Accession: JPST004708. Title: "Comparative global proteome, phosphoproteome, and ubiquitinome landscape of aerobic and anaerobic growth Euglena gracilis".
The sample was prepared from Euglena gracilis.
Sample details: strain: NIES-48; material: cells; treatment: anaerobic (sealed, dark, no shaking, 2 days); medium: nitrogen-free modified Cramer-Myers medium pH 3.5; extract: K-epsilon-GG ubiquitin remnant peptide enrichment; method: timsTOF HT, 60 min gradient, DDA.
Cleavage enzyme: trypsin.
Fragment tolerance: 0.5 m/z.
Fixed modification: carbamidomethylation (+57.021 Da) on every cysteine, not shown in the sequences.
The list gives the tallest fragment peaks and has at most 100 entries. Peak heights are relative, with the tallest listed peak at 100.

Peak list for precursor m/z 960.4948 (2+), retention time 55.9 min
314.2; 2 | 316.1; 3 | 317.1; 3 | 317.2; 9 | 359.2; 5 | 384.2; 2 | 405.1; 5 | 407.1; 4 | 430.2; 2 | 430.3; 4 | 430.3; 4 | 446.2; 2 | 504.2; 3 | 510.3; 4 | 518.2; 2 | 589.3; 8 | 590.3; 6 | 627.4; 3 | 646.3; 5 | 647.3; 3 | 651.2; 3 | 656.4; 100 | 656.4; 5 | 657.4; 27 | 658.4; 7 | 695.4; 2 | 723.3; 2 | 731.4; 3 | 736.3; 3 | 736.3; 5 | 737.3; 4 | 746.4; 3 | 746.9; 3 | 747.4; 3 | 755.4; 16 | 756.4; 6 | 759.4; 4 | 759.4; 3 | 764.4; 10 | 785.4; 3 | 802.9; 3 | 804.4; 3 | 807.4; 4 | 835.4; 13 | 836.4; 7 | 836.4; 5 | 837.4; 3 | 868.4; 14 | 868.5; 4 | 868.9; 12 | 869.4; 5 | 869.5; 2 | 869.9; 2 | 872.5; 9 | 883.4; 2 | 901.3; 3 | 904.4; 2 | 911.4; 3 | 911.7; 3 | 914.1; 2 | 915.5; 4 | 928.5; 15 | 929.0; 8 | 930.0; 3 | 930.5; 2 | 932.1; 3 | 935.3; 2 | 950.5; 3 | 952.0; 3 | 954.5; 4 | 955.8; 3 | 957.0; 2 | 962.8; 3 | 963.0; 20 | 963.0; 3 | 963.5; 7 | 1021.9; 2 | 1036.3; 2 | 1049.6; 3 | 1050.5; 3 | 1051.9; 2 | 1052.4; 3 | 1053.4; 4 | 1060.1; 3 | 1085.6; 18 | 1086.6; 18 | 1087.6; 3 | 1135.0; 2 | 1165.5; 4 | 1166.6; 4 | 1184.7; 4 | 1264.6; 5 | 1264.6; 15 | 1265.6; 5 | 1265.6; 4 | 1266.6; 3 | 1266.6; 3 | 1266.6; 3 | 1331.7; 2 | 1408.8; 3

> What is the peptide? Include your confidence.
1) LAMLCM(+15.99)VGCIVPELLGK (confidence 0.99)

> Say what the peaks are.
y3 = 317.2, y4 = 430.3, y6 = 656.4, y7 = 755.4, y10 = 1085.6, y11 = 1184.7, y12 = 1331.7, y15++ = 868.9, b3 = 316.1, b5 = 589.3, b6 = 736.3, b7 = 835.4, b9 = 1052.4, b10 = 1165.5, b11 = 1264.6, a7 = 807.4, y7 isotope = 756.4, b7 isotope = 836.4, b11 isotope = 1265.6

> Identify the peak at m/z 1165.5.
The annotation at m/z 1165.5 is b10, which stands for the first 10 residues (LAMLCMVGCI), charge 1+.

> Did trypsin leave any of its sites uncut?
It has none.